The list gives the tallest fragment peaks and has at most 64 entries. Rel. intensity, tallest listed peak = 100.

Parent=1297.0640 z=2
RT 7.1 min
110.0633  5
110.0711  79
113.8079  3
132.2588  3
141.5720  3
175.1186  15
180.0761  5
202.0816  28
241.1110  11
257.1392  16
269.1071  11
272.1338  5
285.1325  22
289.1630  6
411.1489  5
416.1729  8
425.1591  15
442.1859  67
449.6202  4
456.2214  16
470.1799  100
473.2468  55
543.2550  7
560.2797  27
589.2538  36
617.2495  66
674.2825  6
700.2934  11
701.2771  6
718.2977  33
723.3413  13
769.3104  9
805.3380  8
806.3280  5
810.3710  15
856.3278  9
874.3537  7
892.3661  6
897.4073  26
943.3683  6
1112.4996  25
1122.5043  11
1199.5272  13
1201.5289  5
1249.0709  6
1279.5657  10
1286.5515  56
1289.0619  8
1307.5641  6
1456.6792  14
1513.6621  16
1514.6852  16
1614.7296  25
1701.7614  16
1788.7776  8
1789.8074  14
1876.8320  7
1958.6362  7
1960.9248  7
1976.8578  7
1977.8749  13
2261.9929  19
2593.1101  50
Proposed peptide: SNMHFTSSSTGGLSSSQSSYSPSNR
Estimated probability: 0.99
Other possibilities: none
Monoisotopic mass: 2592.1147 Da | Intensity explained: 85% | Backbone bonds with an ion: 19 of 24 | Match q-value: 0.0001 | Observed mass: 2592.113 Da | Order taken from the database: S1-N2, M3-H4, G12-L13, S16-Q17, P22-S23
Assigned peaks: 110.0711 (Imm-H) | 175.1186 (y(1)) | 202.0816 (b(2)) | 241.1110 (int. MH-CO) | 257.1392 (int. HF-CO) | 269.1071 (int. MH) | 272.1338 (y(2)-NH3) | 285.1325 (int. HF) | 289.1630 (y(2)) | 416.1729 (int. MHF) | 442.1859 (a(4)) | 456.2214 (y(4)-NH3) | 470.1799 (b(4)) | 473.2468 (y(4)) | 543.2550 (y(5)-NH3) | 560.2797 (y(5)) | 589.2538 (a(5)) | 617.2495 (b(5)) | 700.2934 (b(6)-H2O) | 701.2771 (b(6)-NH3) | 718.2977 (b(6)) | 723.3413 (y(6)) | 805.3380 (b(7)) | 810.3710 (y(7)) | 874.3537 (b(8)-H2O) | 892.3661 (b(8)) | 897.4073 (y(8)) | 1112.4996 (y(10)) | 1122.5043 (y(22)-NH3++) | 1199.5272 (y(11)) | 1279.5657 (a(13)) | 1286.5515 (y(12)) | 1307.5641 (b(13)) | 1456.6792 (y(14)) | 1513.6621 (y(15)) | 1614.7296 (y(16)) | 1701.7614 (y(17)) | 1788.7776 (y(18)) | 1976.8578 (y(20)) | 1977.8749 (y(20) isotope) | 2593.1101 (p)

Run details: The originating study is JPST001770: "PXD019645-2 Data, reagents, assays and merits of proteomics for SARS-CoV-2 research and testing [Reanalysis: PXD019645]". Proteins were proteolysed with trypsin. Note that the instrument was Orbitrap Fusion Lumos.